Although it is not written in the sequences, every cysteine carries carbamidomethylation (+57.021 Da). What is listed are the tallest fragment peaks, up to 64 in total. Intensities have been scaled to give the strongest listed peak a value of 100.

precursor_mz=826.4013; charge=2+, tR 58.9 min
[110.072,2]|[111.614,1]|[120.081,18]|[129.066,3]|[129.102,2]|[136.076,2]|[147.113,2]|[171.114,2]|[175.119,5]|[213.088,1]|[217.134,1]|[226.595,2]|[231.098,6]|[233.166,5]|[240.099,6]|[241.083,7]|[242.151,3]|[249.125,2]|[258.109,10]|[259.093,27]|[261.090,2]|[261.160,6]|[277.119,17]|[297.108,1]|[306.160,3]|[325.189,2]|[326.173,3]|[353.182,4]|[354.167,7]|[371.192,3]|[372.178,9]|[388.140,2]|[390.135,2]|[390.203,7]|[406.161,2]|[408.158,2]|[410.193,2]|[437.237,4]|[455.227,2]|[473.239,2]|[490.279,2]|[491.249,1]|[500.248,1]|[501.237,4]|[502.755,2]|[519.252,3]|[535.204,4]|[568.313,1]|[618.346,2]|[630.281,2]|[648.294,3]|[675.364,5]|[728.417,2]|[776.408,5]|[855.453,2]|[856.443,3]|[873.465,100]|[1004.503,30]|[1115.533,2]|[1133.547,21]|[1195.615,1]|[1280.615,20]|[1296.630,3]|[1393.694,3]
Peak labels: 175.119 -> y1 +R, 306.160 -> y2 +M, 490.279 -> y4 +AI, 618.346 -> y6 +GA, 675.364 -> y7 +G, 776.408 -> y8 +T, 873.465 -> y9 +P, 437.237 -> y9++, 1004.503 -> y10 +M, 502.755 -> y10++, 1133.547 -> y11 +E, 1280.615 -> y12 +F, 1393.694 -> y13 +I, 259.093 -> b2 +EQ[+0.9840], 372.178 -> b3 +I, 519.252 -> b4 +F, 648.294 -> b5 +E, 855.453 -> y9-H2O, 856.443 -> y9-NH3, 1115.533 -> y11-H2O, 241.083 -> b2-H2O, 354.167 -> b3-H2O, 501.237 -> b4-H2O, 630.281 -> b5-H2O, 231.098 -> a2, 491.249 -> a4, 129.066 -> internal-GA, 233.166 -> internal-IF-CO, 249.125 -> internal-FE-CO, 261.090 -> internal-EM, 261.160 -> internal-IF, 277.119 -> internal-FE, 390.203 -> internal-Q[+0.9840]IF, 408.158 -> internal-FEM, 455.227 -> internal-PTGGAA, 120.081 -> imm(F)
Match: EQ[+0.9840]IFEMPTGGAAIMR
Estimated confidence: more likely than not
Next best: EQIFEMPTGGAAIMR via the M+1 peak - less likely
Observed mass: 1650.788 Da

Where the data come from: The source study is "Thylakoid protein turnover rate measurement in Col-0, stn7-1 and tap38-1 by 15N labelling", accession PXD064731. Sample: Arabidopsis thaliana. Conditions of this sample: strain: Col-0; genotype: wild type; treatment: 15N metabolic labelling. Enzyme used for proteolysis: trypsin. The instrument in this experiment was Orbitrap Exploris 240; ions were fragmented by HCD.